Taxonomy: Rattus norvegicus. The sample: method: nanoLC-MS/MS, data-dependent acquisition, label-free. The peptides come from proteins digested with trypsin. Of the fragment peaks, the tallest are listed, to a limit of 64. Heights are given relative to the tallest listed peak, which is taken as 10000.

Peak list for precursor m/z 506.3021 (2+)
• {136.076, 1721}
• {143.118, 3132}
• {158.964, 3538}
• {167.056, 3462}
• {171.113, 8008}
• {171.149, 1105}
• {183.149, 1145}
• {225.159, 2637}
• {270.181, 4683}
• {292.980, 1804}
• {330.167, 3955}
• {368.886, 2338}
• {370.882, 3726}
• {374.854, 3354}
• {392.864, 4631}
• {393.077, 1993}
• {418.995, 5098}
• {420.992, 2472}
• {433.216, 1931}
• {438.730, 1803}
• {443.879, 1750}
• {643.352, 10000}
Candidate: VAVVPISGNR 80%; alternatively anything else 20%
Neutral mass: 1010.590 Da
What each peak is: a2 143.118; b2 171.113; b3 270.181; y4 433.216; y6 643.352